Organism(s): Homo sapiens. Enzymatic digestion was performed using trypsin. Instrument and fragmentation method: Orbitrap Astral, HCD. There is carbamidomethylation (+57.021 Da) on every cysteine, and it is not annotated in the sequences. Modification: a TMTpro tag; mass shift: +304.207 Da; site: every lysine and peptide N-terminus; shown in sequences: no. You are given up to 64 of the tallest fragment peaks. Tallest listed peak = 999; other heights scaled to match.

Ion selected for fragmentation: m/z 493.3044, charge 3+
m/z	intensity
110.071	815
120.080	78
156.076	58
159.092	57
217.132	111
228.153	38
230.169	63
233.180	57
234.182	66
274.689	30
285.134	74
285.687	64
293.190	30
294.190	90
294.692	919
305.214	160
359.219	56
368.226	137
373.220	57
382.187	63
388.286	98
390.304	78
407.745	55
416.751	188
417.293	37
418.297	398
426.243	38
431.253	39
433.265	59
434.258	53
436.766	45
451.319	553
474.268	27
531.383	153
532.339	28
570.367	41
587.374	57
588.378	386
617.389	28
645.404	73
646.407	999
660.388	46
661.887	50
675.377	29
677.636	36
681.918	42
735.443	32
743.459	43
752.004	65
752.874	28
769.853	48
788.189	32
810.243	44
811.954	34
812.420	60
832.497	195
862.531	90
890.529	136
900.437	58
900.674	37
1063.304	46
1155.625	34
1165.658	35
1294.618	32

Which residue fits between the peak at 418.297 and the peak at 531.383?
The gap is 113.086, which matches leucine or isoleucine (L/I), residue mass 113.084.

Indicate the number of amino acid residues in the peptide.
7 residues long.

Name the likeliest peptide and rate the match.
LIDPFHK
P(correct): 99%

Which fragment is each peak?
110.07 (imm H), 120.08 (imm F), 285.13 (internal FH), 294.69 (y2++), 305.21 (whole tag), 368.23 (y3++), 382.19 (internal PFH), 390.30 (a1+), 416.75 (y4++), 418.30 (b1+), 451.32 (y1+), 474.27 (y5++), 531.38 (b2+), 570.37 (y2-H2O+), 588.38 (y2+), 646.41 (b3+), 735.44 (y3+), 743.46 (b4+), 832.50 (y4+), 862.53 (a5+), 890.53 (b5+)

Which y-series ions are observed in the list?
y1, y2, y3, y4 and y5.

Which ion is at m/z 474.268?
m/z 474.268 = y5++; the last 5 residues (DPFHK), charge 2+.

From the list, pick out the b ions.
b1, b2, b3, b4 and b5.

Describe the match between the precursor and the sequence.
Theory gives m/z 493.3056; the error is then -2.4 ppm.